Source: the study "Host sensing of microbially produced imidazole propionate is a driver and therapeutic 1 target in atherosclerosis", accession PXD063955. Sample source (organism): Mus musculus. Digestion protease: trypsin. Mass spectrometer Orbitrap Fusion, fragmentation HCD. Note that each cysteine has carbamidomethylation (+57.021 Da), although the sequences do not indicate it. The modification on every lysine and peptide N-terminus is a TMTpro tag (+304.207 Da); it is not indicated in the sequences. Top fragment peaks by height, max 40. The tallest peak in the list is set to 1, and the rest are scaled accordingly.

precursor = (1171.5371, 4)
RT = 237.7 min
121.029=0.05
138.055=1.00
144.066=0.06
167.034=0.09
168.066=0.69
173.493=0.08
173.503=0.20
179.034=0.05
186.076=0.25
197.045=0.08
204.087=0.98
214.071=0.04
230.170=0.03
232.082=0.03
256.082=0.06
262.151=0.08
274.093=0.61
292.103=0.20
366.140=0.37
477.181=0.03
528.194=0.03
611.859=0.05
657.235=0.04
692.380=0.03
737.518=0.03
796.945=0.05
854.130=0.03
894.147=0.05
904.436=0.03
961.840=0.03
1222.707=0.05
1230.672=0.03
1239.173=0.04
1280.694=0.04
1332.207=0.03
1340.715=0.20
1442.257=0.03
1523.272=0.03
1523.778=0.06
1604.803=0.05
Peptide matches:
#1 KLCPDCPLLAPLN(HexNAc4Hex5NeuAc2)DSR as its M+1 isotope | probable
Modifications: an N-glycan of composition HexNAc4Hex5NeuAc2 on N13
Calculated monoisotopic mass: 4681.1152 Da
Backbone bonds with an ion: 4 of 15
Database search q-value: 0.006
Protein match: Alpha-2-HS-glycoprotein (AHSG, P12763)
Protein positions: 144-159
Species: Bos taurus
Observed mass: 4682.119 Da (M+1 peak)
Fragment matches:
121.029=0.05 (n/a)
138.055=1.00 (ox HexNAc fragment)
144.066=0.06 (ox HexNAc fragment)
167.034=0.09 (n/a)
168.066=0.69 (ox HexNAc-2H2O)
173.493=0.08 (n/a)
173.503=0.20 (n/a)
179.034=0.05 (n/a)
186.076=0.25 (ox HexNAc-H2O)
197.045=0.08 (n/a)
204.087=0.98 (ox HexNAc)
214.071=0.04 (n/a)
230.170=0.03 (n/a)
232.082=0.03 (n/a)
256.082=0.06 (n/a)
262.151=0.08 (y2)
274.093=0.61 (ox NeuAc-H2O)
292.103=0.20 (ox NeuAc)
366.140=0.37 (ox HexHexNAc)
477.181=0.03 (n/a)
528.194=0.03 (ox Hex2HexNAc)
611.859=0.05 (b5 2+)
657.235=0.04 (ox HexHexNAcNeuAc)
692.380=0.03 (n/a)
737.518=0.03 (b1)
796.945=0.05 (b8 2+)
854.130=0.03 (n/a)
894.147=0.05 (Y1 3+)
904.436=0.03 (n/a)
961.840=0.03 (Y2 3+)
1222.707=0.05 (b5)
1230.672=0.03 (n/a)
1239.173=0.04 (Y0 2+)
1280.694=0.04 (n/a)
1332.207=0.03 (n/a)
1340.715=0.20 (Y1 2+)
1442.257=0.03 (Y2 2+)
1523.272=0.03 (n/a)
1523.778=0.06 (n/a)
1604.803=0.05 (n/a)